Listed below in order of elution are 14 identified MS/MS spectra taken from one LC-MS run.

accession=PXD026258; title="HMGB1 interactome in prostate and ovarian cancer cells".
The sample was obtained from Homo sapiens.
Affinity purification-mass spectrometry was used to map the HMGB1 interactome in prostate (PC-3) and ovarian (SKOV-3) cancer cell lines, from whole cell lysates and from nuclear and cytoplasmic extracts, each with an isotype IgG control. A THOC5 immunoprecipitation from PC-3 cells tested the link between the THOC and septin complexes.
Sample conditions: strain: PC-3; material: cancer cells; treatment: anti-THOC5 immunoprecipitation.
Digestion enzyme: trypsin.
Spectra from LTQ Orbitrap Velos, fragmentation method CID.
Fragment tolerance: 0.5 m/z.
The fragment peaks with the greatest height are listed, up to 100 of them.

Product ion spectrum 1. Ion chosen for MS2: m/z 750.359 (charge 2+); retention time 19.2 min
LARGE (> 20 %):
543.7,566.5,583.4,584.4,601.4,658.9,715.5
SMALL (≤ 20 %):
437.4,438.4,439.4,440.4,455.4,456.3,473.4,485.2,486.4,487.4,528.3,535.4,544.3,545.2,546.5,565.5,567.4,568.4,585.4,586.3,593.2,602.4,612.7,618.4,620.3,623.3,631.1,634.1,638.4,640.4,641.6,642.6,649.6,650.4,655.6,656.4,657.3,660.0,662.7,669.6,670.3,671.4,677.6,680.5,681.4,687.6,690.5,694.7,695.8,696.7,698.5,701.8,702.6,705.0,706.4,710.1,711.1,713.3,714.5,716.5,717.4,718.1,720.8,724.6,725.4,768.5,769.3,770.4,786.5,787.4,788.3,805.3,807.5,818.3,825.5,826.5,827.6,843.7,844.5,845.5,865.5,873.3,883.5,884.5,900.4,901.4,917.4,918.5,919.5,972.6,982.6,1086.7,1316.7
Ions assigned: 486.4 is y4, 583.4 is y5 +P, 714.5 is y6 +M, 657.3 is b6, 786.5 is b7 +E, 917.4 is b8 +M, 565.5 is y5-H2O, 566.5 is y5-NH3, 825.5 is y7-H2O, 826.5 is y7-NH3, 640.4 is b6-NH3, 768.5 is b7-H2O, 769.3 is b7-NH3, 900.4 is b8-NH3, 827.6 is y7-NH3 M+1
Possible peptides:
1) AIDDNQEMPPNKK, probability 0.99
Matched intensity: 23%

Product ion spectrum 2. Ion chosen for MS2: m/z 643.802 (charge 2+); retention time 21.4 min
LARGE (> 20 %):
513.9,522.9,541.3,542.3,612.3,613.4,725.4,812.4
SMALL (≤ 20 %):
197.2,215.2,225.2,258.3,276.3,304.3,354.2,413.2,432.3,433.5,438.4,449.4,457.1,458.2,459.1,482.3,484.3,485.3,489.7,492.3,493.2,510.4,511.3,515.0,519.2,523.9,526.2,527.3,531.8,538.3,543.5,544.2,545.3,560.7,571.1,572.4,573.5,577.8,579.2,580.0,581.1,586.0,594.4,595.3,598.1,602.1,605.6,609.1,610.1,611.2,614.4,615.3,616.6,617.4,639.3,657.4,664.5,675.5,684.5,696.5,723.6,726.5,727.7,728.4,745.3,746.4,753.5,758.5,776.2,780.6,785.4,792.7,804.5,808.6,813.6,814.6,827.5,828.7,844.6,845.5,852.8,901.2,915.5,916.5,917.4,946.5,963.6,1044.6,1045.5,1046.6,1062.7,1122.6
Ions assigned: 276.3 is y2 +EK, 413.2 is y3 +H, 484.3 is y4 +A, 541.3 is y5 +G, 612.3 is y6 +A, 725.4 is y7 +I, 812.4 is y8 +S, 915.5 is y9 +C, 1044.6 is y10 +E, 522.9 is y10^2, 675.5 is b6, 746.4 is b7 +A, 513.9 is y10-H2O^2, 225.2 is b2-H2O, 354.2 is b3-H2O, 457.1 is b4-H2O, 544.2 is b5-H2O, 657.4 is b6-H2O, 728.4 is b7-H2O, 785.4 is b8-H2O, 1122.6 is b11-H2O, 215.2 is a2, 485.3 is y4 M+1, 542.3 is y5 M+1, 545.3 is b5-H2O M+1, 613.4 is y6 M+1, 726.5 is y7 M+1, 916.5 is y9 M+1, 1045.5 is y10 M+1
Possible peptides:
1) EIECSIAGAHEK, probability 0.90

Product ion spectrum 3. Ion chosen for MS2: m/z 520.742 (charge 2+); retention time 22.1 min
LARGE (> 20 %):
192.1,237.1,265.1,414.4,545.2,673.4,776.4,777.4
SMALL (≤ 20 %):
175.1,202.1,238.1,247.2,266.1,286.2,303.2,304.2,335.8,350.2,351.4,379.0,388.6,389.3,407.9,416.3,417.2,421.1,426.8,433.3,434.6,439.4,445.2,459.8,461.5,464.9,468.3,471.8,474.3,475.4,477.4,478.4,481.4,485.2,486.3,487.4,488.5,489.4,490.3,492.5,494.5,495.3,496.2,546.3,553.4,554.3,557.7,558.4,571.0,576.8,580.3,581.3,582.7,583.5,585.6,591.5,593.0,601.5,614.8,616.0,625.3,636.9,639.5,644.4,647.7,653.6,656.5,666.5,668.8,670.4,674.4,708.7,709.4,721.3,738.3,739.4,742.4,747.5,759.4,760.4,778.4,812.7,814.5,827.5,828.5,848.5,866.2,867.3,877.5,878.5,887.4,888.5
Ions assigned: 175.1 is y1 +R, 303.2 is y2 +Q, 416.3 is y3 +L, 545.2 is y4 +E, 673.4 is y5 +Q, 776.4 is y6 +C, 877.5 is y7 +T, 265.1 is b2 +YT, 625.3 is b5 +CQE, 738.3 is b6 +L, 759.4 is y6-NH3, 247.2 is b2-H2O, 350.2 is b3-H2O, 721.3 is b6-NH3, 237.1 is a2, 417.2 is y3 M+1, 546.3 is y4 M+1, 674.4 is y5 M+1, 760.4 is y6-NH3 M+1, 777.4 is y6 M+1, 878.5 is y7 M+1
Possible peptides:
1) YTCQELQR, probability 0.90

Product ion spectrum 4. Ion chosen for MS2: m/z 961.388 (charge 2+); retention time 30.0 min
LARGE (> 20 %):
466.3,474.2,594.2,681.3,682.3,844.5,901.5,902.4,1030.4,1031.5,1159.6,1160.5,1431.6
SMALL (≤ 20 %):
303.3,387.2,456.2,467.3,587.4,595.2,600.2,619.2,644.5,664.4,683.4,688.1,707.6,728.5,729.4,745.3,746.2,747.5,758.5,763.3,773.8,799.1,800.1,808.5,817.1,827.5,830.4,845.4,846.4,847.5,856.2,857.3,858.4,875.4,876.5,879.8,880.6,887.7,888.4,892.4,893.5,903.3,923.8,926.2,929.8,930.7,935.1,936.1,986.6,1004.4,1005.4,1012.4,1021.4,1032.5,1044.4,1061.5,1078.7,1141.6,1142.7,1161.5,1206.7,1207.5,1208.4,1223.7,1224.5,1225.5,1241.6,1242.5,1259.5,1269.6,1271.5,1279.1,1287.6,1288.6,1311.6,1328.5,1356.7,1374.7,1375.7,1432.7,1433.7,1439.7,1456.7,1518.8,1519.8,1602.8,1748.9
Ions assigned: 303.3 is y2 +QR, 466.3 is y3 +Y, 594.2 is y4 +Q, 681.3 is y5 +S, 844.5 is y6 +Y, 901.5 is y7 +G, 1030.4 is y8 +E, 1159.6 is y9 +E, 1287.6 is y10 +Q, 644.5 is y10^2, 1374.7 is y11 +S, 1431.6 is y12 +G, 1518.8 is y13 +S, 817.1 is y14^2 +N, 763.3 is b7, 892.4 is b8 +E, 1021.4 is b9 +E, 1241.6 is b11 +GY, 1328.5 is b12 +S, 1456.7 is b13 +Q, 664.4 is y5-NH3, 1141.6 is y9-H2O, 1269.6 is y10-H2O, 1356.7 is y11-H2O, 387.2 is b3-NH3, 474.2 is b4-NH3, 745.3 is b7-H2O, 746.2 is b7-NH3, 875.4 is b8-NH3, 1004.4 is b9-NH3, 1061.5 is b10-NH3, 1223.7 is b11-H2O, 1224.5 is b11-NH3, 1311.6 is b12-NH3, 1439.7 is b13-NH3, 1602.8 is b14-NH3, 467.3 is y3 M+1, 595.2 is y4 M+1, 682.3 is y5 M+1, 845.4 is y6 M+1, 902.4 is y7 M+1, 1005.4 is b9-NH3 M+1, 1031.5 is y8 M+1, 1160.5 is y9 M+1, 1225.5 is b11-NH3 M+1, 1242.5 is b11 M+1, 1375.7 is y11 M+1, 1432.7 is y12 M+1, 1519.8 is y13 M+1
Possible peptides:
1) WCNSGSQEEGYSQYQR, probability 0.90

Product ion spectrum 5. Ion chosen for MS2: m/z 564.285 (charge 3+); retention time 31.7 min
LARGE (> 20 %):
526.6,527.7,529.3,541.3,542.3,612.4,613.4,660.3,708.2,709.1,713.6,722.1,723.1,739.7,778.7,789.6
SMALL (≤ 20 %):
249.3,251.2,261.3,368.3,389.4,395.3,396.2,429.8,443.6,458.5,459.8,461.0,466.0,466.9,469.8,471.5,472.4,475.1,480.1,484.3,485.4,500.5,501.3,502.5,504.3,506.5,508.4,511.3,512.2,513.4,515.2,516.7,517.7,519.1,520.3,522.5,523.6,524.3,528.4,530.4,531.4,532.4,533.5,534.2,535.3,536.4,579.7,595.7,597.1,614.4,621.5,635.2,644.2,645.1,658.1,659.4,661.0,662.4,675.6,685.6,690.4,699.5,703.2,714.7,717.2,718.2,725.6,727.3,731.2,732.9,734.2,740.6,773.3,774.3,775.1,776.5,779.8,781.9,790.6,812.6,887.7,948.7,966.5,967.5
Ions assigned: 484.3 is y4, 541.3 is y5 +G, 612.4 is y6 +A, 812.6 is y8 +SI, 458.5 is y9^2 +C, 789.6 is y14^2, 534.2 is b4, 776.5 is b6 +IE, 966.5 is b8 +CS, 708.2 is y13^2 or b13^2, 613.4 is y6 M+1
Possible peptides:
1) IYKEIECSIAGAHEK, probability 0.90

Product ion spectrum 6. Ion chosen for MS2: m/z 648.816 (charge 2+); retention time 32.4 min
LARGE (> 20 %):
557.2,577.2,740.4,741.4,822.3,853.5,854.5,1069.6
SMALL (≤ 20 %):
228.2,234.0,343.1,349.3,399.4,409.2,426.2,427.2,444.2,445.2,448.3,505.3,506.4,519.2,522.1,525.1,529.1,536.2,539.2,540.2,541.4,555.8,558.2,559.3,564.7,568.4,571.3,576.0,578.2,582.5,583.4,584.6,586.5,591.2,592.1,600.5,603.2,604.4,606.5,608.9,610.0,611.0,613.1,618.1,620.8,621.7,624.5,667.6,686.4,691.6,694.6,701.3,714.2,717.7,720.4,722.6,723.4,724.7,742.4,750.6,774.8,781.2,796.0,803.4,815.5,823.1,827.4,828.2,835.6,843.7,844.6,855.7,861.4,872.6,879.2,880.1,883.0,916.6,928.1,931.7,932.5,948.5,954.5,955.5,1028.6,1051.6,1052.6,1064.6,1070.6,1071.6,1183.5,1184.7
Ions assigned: 349.3 is y3 +DSK, 448.3 is y4 +V, 577.2 is y5 +E, 740.4 is y6 +Y, 853.5 is y7 +I, 954.5 is y8 +T, 1069.6 is y9 +D, 1183.5 is y10 +N, 228.2 is b2 +IN, 343.1 is b3 +D, 444.2 is b4 +T, 557.2 is b5 +I, 720.4 is b6 +Y, 948.5 is b8 +EV, 1051.6 is y9-H2O, 426.2 is b4-H2O, 427.2 is b4-NH3, 539.2 is b5-H2O, 445.2 is b4 M+1, 558.2 is b5 M+1, 578.2 is y5 M+1, 741.4 is y6 M+1, 955.5 is y8 M+1, 1070.6 is y9 M+1, 1184.7 is y10 M+1
Possible peptides:
1) INDTIYEVDSK, probability 0.99
Matched intensity: 50%

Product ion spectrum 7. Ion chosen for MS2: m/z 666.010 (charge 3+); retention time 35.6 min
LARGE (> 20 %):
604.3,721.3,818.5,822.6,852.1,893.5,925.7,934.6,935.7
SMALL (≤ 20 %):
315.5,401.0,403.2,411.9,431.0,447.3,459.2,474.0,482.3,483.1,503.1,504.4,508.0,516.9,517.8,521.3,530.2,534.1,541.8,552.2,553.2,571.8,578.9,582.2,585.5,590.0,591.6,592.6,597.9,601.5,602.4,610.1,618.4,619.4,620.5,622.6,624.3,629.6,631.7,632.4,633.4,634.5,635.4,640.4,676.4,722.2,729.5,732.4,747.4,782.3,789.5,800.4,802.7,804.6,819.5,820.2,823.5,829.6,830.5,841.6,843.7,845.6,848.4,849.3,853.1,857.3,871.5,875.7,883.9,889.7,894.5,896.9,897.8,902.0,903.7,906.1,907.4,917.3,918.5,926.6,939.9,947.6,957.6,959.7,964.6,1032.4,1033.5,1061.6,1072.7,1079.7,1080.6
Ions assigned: 822.6 is y7, 516.9 is y9^2 +PL, 903.7 is y17^2, 893.5 is b9, 447.3 is b9^2, 964.6 is b10 +A, 1061.6 is b11 +P, 925.7 is b18^2, 823.5 is y7 M+1, 894.5 is b9 M+1
Possible peptides:
1) SCSATMSKPAPLNTFLSIK, probability 0.85
2) another sequence or form, probability 0.15

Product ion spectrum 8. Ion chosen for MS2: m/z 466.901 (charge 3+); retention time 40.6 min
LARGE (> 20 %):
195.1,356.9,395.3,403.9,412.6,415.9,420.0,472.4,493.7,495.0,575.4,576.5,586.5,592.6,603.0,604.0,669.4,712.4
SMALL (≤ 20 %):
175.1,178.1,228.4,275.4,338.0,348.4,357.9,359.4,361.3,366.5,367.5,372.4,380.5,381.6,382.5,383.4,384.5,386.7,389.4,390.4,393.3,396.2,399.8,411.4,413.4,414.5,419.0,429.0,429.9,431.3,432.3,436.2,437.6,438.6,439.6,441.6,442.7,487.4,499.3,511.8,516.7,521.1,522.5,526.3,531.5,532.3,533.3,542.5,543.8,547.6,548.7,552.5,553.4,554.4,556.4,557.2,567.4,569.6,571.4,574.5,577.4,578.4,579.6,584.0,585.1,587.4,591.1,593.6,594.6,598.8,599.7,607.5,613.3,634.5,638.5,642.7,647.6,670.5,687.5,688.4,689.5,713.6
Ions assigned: 175.1 is y1 +R, 359.4 is y3 +AL, 472.4 is y4 +L, 575.4 is y5 +C, 712.4 is y6 +H, 356.9 is y6^2, 495.0 is y8^2 +YI, 552.5 is y9^2 +D, 603.0 is y10^2 +T, 195.1 is b2 +GH, 411.4 is b4 +TD, 687.5 is b6 +YI, 521.1 is b9^2 +HCL, 403.9 is b7-H2O^2, 556.4 is b10^2 or b5-H2O, 576.5 is y5 M+1
Possible peptides:
1) GHTDYIHCLALR, probability 0.90

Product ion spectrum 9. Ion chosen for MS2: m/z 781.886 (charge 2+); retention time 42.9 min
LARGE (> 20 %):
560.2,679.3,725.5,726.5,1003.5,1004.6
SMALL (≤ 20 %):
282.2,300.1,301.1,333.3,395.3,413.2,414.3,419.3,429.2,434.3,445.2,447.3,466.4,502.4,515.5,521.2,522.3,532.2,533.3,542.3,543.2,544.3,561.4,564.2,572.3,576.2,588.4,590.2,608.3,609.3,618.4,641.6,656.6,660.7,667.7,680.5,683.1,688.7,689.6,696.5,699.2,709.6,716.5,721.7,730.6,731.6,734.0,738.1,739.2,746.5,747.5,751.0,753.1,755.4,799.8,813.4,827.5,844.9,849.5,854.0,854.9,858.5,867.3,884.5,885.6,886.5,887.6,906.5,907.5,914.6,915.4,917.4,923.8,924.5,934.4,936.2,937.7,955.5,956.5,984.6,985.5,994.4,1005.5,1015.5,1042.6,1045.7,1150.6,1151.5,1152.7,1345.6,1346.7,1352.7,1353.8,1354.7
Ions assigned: 333.3 is y3 +DKA, 434.3 is y4 +T, 608.3 is y6 +SS, 679.3 is y7 +A, 849.5 is y9 +AV, 906.5 is y10 +G, 1003.5 is y11 +P, 502.4 is y11^2, 1150.6 is y12 +F, 1352.7 is y14 +SD, 725.5 is y15^2 +P, 413.2 is b4, 560.2 is b5 +F, 884.5 is b9, 955.5 is b10 +A, 1042.6 is b11 +S, 1345.6 is b14 +STD, 985.5 is y11-H2O, 395.3 is b4-H2O, 542.3 is b5-H2O, 696.5 is b7-H2O, 532.2 is a5, 414.3 is b4 M+1, 561.4 is b5 M+1, 609.3 is y6 M+1, 885.6 is b9 M+1, 907.5 is y10 M+1, 1004.6 is y11 M+1, 1151.5 is y12 M+1, 1353.8 is y14 M+1
Possible peptides:
1) LPSDFPGAVASSTDKA, probability 0.99
Matched intensity: 57%

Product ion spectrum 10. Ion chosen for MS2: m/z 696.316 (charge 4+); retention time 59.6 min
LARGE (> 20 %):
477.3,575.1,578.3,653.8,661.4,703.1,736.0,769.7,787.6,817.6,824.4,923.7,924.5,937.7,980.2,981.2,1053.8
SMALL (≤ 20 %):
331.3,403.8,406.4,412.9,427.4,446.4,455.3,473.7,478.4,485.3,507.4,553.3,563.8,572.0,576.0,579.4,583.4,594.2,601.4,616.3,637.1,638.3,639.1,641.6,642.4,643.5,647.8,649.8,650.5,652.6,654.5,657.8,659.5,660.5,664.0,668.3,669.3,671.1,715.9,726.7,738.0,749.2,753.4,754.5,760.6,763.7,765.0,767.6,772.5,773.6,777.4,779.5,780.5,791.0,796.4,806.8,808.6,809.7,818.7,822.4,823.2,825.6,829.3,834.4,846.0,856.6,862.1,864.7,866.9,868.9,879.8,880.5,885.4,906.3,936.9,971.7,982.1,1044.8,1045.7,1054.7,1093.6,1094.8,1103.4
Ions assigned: 406.4 is y4, 477.3 is y5 +A, 578.3 is y6 +T, 824.4 is y8 +FV, 553.3 is b6, 668.3 is b7 +D, 796.4 is b8 +Q, 455.3 is b9^2 +L, 760.6 is b14^2, 817.6 is b15^2 +N, 923.7 is b17^2 +PD, 980.2 is b18^2 +L, 1053.8 is b19^2 +F, 1103.4 is b20^2 +V, 736.0 is b20^3, 937.7 is y9 or y17^2, 478.4 is y5 M+1, 579.4 is y6 M+1, 825.6 is y8 M+1
Possible peptides:
1) GHGDSVDQLCWHPSNPDLFVTASGDK, probability 0.90

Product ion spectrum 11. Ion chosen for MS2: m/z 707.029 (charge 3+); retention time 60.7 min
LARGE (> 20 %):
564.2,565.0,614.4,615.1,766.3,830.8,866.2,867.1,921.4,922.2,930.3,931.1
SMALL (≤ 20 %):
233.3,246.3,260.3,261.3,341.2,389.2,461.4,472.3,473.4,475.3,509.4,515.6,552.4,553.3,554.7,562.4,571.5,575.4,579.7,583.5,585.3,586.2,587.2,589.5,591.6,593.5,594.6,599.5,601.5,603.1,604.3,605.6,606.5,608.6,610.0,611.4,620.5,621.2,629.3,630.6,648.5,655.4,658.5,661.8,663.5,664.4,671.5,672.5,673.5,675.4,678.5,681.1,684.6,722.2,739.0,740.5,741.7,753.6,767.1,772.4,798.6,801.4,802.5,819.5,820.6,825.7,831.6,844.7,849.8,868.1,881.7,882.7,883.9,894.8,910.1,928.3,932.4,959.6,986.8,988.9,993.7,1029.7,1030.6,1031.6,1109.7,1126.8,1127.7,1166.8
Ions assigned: 260.3 is y2 +LK, 585.3 is y5 +PVE, 603.1 is y10^2, 766.3 is y12^2 +YY, 830.8 is y13^2 +E, 620.5 is y15^3 +QA, 261.3 is b2 +FL, 614.4 is y15-H2O^3, 866.2 is y14^2 or b14^2, 930.3 is y15^2 or b15^2
Possible peptides:
1) FLQAEYYTSQFRPVELK, probability 0.99
Matched intensity: 34%

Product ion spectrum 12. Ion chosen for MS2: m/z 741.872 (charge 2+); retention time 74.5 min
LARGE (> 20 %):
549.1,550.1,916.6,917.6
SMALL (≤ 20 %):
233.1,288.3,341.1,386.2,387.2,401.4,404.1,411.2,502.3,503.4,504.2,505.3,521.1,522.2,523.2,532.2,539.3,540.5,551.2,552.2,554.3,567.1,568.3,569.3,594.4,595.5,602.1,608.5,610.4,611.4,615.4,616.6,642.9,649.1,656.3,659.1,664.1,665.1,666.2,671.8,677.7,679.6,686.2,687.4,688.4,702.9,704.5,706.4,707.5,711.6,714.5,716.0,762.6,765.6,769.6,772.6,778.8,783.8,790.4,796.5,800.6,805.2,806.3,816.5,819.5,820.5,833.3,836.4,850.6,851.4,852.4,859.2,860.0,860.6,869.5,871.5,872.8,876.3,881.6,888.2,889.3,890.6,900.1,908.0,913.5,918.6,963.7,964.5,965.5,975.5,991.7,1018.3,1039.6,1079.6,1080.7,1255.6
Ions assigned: 288.3 is y2 +LR, 401.4 is y3 +I, 502.3 is y4 +T, 615.4 is y5 +L, 762.6 is y6 +F, 819.5 is y7 +G, 916.6 is y8 +P, 1079.6 is y9 +Y, 404.1 is b4, 567.1 is b5 +Y, 386.2 is b4-H2O, 549.1 is b5-H2O, 851.4 is b8-NH3, 568.3 is b5 M+1, 820.5 is y7 M+1, 852.4 is b8-NH3 M+1, 917.6 is y8 M+1, 1080.7 is y9 M+1
Possible peptides:
1) ECGNYPGFLTILR, probability 0.90

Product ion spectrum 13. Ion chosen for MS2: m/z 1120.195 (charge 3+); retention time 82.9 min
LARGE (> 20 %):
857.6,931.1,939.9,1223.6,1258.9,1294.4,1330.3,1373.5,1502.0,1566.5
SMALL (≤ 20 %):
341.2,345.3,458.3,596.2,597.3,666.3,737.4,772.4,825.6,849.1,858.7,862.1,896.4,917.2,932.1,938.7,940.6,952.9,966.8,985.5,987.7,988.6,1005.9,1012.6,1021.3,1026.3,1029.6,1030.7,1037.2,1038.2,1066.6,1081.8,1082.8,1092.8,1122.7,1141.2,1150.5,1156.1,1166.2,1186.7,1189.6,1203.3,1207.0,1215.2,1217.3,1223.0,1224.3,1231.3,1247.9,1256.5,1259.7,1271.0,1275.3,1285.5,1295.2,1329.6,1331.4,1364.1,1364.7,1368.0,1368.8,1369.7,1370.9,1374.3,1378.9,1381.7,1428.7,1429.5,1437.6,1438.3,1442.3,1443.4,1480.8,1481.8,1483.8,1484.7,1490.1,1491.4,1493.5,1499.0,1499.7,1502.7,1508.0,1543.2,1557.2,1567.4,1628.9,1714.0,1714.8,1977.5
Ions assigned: 345.3 is y3 +PTK, 458.3 is y4 +I, 1081.8 is y9, 1714.0 is y14, 857.6 is y14^2, 931.1 is y15^2 +F, 987.7 is y16^2 +L, 1037.2 is y17^2 +V, 1166.2 is y19^2 +EE, 1258.9 is y21^2 +AN, 1294.4 is y22^2 +A, 1329.6 is y23^2 +A, 1373.5 is y24^2 +S, 1437.6 is y25^2 +Q, 1502.0 is y26^2 +E, 1566.5 is y27^2 +E, 772.4 is b7, 596.2 is b5-H2O, 597.3 is b5-NH3, 896.4 is b9-H2O, 1442.3 is b25-H2O^2, 1428.7 is y25-NH3^2 or y25-H2O^2, 1499.0 is b26-H2O^2 or b14, 1082.8 is y9 M+1, 1714.8 is y14 M+1
Possible peptides:
1) QVEEQSAAANEEVLFPFCREPSYFEIPTK, probability 0.90

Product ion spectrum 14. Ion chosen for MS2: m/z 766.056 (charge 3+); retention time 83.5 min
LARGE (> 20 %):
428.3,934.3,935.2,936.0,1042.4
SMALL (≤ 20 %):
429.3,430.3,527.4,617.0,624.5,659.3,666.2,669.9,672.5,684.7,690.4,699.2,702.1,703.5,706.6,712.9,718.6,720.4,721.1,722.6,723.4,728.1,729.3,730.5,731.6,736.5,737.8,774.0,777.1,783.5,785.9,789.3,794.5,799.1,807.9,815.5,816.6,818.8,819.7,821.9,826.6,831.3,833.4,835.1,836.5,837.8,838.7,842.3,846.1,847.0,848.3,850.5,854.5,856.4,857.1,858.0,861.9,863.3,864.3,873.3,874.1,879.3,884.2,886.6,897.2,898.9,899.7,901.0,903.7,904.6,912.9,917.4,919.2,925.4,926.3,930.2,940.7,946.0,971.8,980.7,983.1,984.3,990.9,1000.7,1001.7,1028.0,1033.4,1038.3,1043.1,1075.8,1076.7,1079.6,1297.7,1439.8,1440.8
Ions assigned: 428.3 is y4, 527.4 is y5 +V, 1000.7 is y9, 934.3 is y17^2, 990.9 is y18^2 +L, 1042.4 is y19^2 +C, 430.3 is b4, 624.5 is b6 +PP, 935.2 is b17^2, 1075.8 is b20^2 +PAL, 690.4 is b13-H2O^2, 856.4 is a8, 429.3 is y4 M+1, 1001.7 is y9 M+1
Possible peptides:
1) NVCLPPEMEVALTEDQVPALK, probability 0.90